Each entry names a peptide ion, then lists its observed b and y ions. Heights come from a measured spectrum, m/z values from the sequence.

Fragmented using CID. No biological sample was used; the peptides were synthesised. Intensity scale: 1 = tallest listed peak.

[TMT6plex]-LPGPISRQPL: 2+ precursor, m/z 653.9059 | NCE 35
229.155|0.04 [y2]
343.254|0.39 [b1]
405.745|0.02 [y7(2+)]
475.803|0.13 [b7(2+)]
482.782|0.06 [y9(2+)]
497.328|0.03 [b3]
539.832|0.12 [b8(2+)]
588.359|0.02 [b9(2+)]
600.346|0.03 [y5]
707.465|0.04 [b5]
794.497|0.02 [b6]
810.483|0.04 [y7]
867.505|0.03 [y8]
950.598|0.03 [b7]
964.557|1.00 [y9]
1078.657|0.02 [b8]

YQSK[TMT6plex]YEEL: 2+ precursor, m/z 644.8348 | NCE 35
261.145|0.05 [y2]
292.129|0.19 [b2]
368.713|0.02 [b4(2+)]
379.161|0.03 [b3]
390.187|0.03 [y3]
450.245|0.03 [b5(2+)]
455.758|0.02 [y5(2+)]
499.274|0.05 [y6(2+)]
514.766|0.32 [b6(2+)]
553.250|0.15 [y4]
563.303|0.07 [y7(2+)]
579.287|1.00 [b7(2+)]
736.419|0.19 [b4]
899.482|0.12 [b5]
910.508|0.07 [y5]
997.540|0.50 [y6]
1028.525|0.25 [b6]